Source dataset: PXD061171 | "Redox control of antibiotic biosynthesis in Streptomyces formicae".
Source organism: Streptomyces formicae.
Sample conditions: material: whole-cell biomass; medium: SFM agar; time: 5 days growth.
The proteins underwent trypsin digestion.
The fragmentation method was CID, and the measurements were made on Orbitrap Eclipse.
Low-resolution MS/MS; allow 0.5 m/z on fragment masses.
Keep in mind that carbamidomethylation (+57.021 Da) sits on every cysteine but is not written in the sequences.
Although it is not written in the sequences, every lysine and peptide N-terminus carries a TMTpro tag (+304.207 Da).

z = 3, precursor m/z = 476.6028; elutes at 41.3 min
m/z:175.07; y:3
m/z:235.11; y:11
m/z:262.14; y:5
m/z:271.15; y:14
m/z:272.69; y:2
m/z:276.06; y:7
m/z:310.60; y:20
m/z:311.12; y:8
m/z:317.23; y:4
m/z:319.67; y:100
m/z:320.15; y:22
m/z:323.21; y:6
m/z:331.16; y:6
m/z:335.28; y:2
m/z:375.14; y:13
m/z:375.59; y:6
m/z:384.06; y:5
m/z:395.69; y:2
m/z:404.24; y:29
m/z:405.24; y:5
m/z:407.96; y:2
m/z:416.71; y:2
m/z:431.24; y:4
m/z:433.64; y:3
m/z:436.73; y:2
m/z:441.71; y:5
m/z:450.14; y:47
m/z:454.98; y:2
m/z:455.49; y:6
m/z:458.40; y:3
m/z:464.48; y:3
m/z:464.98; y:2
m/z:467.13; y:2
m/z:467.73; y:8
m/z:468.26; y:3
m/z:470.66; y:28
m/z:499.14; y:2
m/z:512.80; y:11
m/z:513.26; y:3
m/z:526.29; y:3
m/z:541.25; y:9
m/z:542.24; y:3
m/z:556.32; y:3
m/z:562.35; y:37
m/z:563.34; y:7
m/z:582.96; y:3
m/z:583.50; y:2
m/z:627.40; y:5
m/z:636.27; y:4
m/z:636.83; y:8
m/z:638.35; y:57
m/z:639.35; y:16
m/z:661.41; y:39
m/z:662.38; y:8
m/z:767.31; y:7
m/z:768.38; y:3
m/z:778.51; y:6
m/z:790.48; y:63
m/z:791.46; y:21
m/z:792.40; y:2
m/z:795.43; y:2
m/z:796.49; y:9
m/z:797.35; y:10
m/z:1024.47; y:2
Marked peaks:
175.07  y1 +R
317.23  y3 +AA
541.25  y5 +HS
271.15  y5²⁺
638.35  y6 +P
319.67  y6²⁺
767.31  y7 +E
433.64  y8²⁺ +V
1024.47  y10 +SA
562.35  b3 +VSA
661.41  b4 +V
790.48  b5 +E
395.69  b5²⁺
556.32  b8²⁺ +PHS
627.40  b10²⁺ +AA
310.60  y6-H2O²⁺
375.14  y7-H2O²⁺
404.24  y4 or b1
512.80  y10²⁺ or b7²⁺
470.66  prec-H2O³⁺
542.24  y5 13C
563.34  b3 13C
639.35  y6 13C
662.38  b4 13C
768.38  y7 13C
791.46  b5 13C
Hits:
1. VSAVEPHSAAR	very strong, 99%
Formula: C55[13C]7H103N17[15N]2O19; Theoretical neutral mass: 1426.7853 Da; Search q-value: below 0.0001; Precursor neutral mass: 1426.787 Da; Order not fixed by the main ion series: S2-A3, H7-S8